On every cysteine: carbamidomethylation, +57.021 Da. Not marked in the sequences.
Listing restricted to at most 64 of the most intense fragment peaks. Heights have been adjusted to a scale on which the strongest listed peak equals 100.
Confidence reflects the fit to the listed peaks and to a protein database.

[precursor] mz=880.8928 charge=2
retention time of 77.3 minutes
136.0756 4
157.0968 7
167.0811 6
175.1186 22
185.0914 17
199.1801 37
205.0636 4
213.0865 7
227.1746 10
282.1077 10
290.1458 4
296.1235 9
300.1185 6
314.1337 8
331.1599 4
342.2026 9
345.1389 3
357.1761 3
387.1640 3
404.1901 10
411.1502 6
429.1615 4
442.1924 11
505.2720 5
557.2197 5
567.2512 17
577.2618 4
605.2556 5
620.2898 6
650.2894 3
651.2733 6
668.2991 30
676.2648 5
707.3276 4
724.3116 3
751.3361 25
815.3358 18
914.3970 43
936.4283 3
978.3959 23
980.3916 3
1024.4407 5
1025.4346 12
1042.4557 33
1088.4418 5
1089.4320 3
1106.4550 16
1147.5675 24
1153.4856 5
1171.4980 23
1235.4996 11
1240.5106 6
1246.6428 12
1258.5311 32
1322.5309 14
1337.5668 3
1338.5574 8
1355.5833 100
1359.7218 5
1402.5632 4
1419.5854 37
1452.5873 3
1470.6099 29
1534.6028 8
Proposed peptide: IIDPSEQYM(+15.99)TYNDR, probability 99%
Mods: oxidation on M9
Monoisotopic mass: 1759.7723 Da
Mass error: -0.7 ppm
Intensity explained: 79%
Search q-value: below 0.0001
Protein's organism: Schistosoma mansoni
Residues the ladder does not order: none
Explained peaks:
136.0756 4 immonium Y
157.0968 7 ?
167.0811 6 ?
175.1186 22 y1
185.0914 17 ?
199.1801 37 a2
205.0636 4 ?
213.0865 7 ?
227.1746 10 b2
282.1077 10 int DPS-H2O
290.1458 4 y2
296.1235 9 int PSE-H2O
300.1185 6 int DPS
314.1337 8 int PSE
331.1599 4 ?
342.2026 9 b3
345.1389 3 int SEQ
357.1761 3 ?
387.1640 3 y3-NH3
404.1901 10 y3
411.1502 6 ?
429.1615 4 int DPSE
442.1924 11 int PSEQ
505.2720 5 ?
557.2197 5 ?
567.2512 17 y4
577.2618 4 ?
605.2556 5 int PSEQY
620.2898 6 ?
650.2894 3 y5-H2O
651.2733 6 y5-NH3
668.2991 30 y5
676.2648 5 ?
707.3276 4 ?
724.3116 3 ?
751.3361 25 y6-CH4SO
815.3358 18 y6
914.3970 43 y7-CH4SO
936.4283 3 ?
978.3959 23 y7
980.3916 3 ?
1024.4407 5 ?
1025.4346 12 ?
1042.4557 33 y8-CH4SO
1088.4418 5 y8-H2O
1089.4320 3 y8-NH3
1106.4550 16 y8
1147.5675 24 ?
1153.4856 5 ?
1171.4980 23 y9-CH4SO
1235.4996 11 y9
1240.5106 6 ?
1246.6428 12 ?
1258.5311 32 y10-CH4SO
1322.5309 14 y10
1337.5668 3 ?
1338.5574 8 ?
1355.5833 100 y11-CH4SO
1359.7218 5 ?
1402.5632 4 y11-NH3
1419.5854 37 y11
1452.5873 3 ?
1470.6099 29 y12-CH4SO
1534.6028 8 y12

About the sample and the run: The biological material was derived from Schistosoma mansoni. Protein digestion was performed with trypsin.